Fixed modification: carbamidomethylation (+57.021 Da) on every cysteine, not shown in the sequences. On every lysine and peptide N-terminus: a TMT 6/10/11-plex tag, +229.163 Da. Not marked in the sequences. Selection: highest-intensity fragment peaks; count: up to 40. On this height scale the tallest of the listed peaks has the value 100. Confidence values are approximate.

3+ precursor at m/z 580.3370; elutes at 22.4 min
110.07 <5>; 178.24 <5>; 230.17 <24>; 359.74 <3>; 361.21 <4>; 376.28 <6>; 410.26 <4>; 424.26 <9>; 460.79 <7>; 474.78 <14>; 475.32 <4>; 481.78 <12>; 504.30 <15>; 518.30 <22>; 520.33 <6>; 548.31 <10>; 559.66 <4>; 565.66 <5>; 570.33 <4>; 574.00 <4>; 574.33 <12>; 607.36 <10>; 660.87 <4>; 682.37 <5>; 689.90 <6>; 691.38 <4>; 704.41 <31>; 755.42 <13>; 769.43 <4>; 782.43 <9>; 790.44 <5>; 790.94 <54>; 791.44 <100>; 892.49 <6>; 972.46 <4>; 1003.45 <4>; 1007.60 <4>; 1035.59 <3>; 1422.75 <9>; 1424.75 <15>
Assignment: MKETSPSGSK [0.99]
Elemental formula: C66[13C]12H134N15[15N]3O23S; Theoretical neutral mass: 1737.9904 Da; Backbone bonds with an ion: 8 of 9; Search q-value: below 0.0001; Organism: Felis catus; Observed mass: 1737.989 Da; Order not fixed by the main ion series: G8-S9
Fragment ions: 230.17 intact tag, 359.74 b2 2+, 361.21 b1, 376.28 y1, 424.26 b3 2+, 474.78 b4 2+, 518.30 b5 2+, 520.33 y3, 574.33 prec-H2O 3+, 607.36 y4, 682.37 b9 2+, 689.90 y9 2+, 704.41 y5, 791.44 y6, 892.49 y7, 1007.60 a5, 1035.59 b5

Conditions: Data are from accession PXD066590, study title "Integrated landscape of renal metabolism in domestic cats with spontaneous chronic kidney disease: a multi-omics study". The sample originates from Felis catus. Conditions of this sample: material: kidney medulla. Proteins were proteolysed with trypsin. Measured on Orbitrap Fusion Lumos.